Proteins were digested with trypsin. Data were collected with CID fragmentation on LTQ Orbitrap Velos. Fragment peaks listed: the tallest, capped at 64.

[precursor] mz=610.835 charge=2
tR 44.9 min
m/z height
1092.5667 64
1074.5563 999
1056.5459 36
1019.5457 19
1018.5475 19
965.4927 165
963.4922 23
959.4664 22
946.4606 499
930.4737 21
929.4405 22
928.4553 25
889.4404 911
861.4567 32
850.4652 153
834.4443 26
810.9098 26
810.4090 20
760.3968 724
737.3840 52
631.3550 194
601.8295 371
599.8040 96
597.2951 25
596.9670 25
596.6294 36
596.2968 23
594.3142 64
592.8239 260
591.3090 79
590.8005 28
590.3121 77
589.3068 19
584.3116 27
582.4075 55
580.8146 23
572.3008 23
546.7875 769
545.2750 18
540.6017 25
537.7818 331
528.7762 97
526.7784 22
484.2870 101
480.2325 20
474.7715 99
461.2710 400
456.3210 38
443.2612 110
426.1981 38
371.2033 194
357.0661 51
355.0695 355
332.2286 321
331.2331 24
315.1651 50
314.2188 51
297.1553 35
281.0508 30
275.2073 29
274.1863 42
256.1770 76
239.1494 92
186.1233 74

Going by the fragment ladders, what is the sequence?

Charge 2+ and m/z 610.835 put the neutral mass of the precursor at 1219.655 Da.

In the y series, reading runs from the C-terminus and begins at water plus a proton (19.018):
y2 275.2073: +256.1895 = a mass that would fit K + K
y3 332.2286: +57.0213 = G
y4 461.2710: +129.0424 = a mass that would fit E
y5 590.3121: +129.0411 = E
y6 737.3840: +147.0719 = F
y7 850.4652: +113.0812 = L/I
y8 965.4927: +115.0275 = D
How far from the last y ion to MH+? 255.17 = a gap consistent with R + V

b fragments, read from the N-terminus, starting with one proton (1.007):
b2 256.1770: +255.1697 = a gap consistent with R + V
b3 371.2033: +115.0263 = D
b4 484.2870: +113.0837 = L/I
b5 631.3550: +147.0680 = F
b6 760.3968: +129.0418 = E
b7 889.4404: +129.0436 = a mass that would fit E
b8 946.4606: +57.0202 = G
b9 1074.5563: +128.0957 = K
From: last b ion; to: whole peptide (MH+ - H2O); difference: 128.10 = K

The steps fix (255.1697 Da)DLFE(129.0436 Da)GKK, where a mass stands for residues that they leave open. Leu and Ile weigh the same, so both are written L.

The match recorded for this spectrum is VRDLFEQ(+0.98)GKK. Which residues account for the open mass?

255.1697 Da is VR, whose residues add up to 255.170.
129.0436 Da is Q(+0.98), whose residues add up to 129.043.
Calculated mass 1219.656 Da; observed 1219.655 Da.

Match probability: 99%
Fragment matches: internal-GK = 186.1233 | b2-17 = 239.1494 | b2 = 256.1770 | y2 = 275.2073 | y3-18 = 314.2188 | internal-Q(+0.98)GK = 315.1651 | y3 = 332.2286 | b3 = 371.2033 | y4-18 = 443.2612 | y4 = 461.2710 | b4 = 484.2870 | b9-18(2+) = 528.7762 | b9(2+) = 537.7818 | y5-18 = 572.3008 | y5 = 590.3121 | p-18(2+) = 601.8295 | b5 = 631.3550 | y6 = 737.3840 | b6 = 760.3968 | y7 = 850.4652 | b7 = 889.4404 | b8-18 = 928.4553 | b8-17 = 929.4405 | b8 = 946.4606 | y8 = 965.4927 | b9-18 = 1056.5459 | b9 = 1074.5563